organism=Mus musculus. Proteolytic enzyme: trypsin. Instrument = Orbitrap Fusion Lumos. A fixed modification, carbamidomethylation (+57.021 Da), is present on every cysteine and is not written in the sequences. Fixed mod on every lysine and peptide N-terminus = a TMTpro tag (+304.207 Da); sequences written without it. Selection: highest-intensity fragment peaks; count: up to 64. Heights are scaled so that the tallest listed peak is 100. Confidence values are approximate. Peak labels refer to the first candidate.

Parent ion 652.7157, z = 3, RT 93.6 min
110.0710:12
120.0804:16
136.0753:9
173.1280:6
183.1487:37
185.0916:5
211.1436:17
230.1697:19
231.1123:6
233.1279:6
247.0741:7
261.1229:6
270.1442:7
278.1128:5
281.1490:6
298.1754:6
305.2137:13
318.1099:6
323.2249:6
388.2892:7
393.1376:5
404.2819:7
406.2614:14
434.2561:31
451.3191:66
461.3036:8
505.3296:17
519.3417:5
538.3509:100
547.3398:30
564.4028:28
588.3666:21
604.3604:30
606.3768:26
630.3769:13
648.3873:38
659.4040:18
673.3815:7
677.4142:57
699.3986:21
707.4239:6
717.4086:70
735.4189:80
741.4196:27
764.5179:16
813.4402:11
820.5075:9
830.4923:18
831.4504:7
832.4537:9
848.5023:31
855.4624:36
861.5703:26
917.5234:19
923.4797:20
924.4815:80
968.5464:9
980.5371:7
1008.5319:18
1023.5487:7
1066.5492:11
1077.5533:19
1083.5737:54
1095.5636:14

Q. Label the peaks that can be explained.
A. 183.1487 (int. PI-CO), 185.0916 (int. SP), 211.1436 (int. PI), 298.1754 (int. SPI), 305.2137 (cleaved tag), 406.2614 (a1), 434.2561 (b1), 451.3191 (y1), 519.3417 (a2), 538.3509 (y2), 547.3398 (b2), 630.3769 (b3-H2O), 648.3873 (b3), 707.4239 (a4), 717.4086 (b4-H2O), 735.4189 (b4), 764.5179 (y4), 820.5075 (a5), 830.4923 (b5-H2O), 848.5023 (b5), 861.5703 (y5), 980.5371 (a6), 1008.5319 (b6), 1077.5533 (b7-H2O), 1095.5636 (b7)

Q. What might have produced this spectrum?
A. ELTSICSPIISK
Est. probability: 99%
Also possible: nothing close